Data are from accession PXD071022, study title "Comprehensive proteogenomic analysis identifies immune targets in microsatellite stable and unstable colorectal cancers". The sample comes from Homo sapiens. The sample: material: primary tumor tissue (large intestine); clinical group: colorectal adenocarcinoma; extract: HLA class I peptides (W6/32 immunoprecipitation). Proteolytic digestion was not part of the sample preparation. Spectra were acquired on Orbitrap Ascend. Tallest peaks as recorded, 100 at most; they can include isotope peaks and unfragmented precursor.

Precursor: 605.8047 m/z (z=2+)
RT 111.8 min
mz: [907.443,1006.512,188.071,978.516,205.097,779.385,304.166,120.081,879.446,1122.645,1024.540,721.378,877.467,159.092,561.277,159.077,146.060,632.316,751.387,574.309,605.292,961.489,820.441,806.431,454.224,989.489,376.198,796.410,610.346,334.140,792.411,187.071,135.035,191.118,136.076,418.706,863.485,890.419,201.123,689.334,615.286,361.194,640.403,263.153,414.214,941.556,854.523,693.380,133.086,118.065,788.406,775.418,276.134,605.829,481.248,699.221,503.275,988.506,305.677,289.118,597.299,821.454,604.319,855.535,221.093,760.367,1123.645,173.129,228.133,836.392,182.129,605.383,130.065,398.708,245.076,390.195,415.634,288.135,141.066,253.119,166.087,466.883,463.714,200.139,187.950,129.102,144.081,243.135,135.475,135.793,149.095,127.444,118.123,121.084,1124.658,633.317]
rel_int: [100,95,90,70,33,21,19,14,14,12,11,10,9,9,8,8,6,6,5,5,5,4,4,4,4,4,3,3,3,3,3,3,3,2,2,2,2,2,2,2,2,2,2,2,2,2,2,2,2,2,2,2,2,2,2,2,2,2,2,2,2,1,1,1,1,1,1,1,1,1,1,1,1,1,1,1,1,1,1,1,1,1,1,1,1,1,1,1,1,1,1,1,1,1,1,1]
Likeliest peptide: DAFARAFQVW
Estimated confidence: almost certain
PTMs: none
Formula: C58H79N15O14
Calculated mass: 1209.5931 Da
Share of listed intensity explained: 67%
Cleavages seen: 8 of 9
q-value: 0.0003
Protein's organism: Homo sapiens
Order not fixed by the main ion series: D1-A2
Peak identities:
907.443,b8
1006.512,b9
978.516,a9
205.097,y1
779.385,b7
304.166,y2
120.081,immonium F
879.446,a8
1024.540,y8
877.467,y7
159.092,immonium W
561.277,b5
159.077,a2
632.316,b6
751.387,a7
806.431,y6
454.224,b8 2+
989.489,b9-NH3
334.140,b3
187.071,b2
890.419,b8-NH3
615.286,b6-NH3
414.214,y3-H2O
276.134,int FQ
503.275,int RAFQ
988.506,b9-H2O
604.319,a6
228.133,int QV
390.195,b7 2+
200.139,int QV-CO
121.084,immonium F iso1
633.317,b6 iso1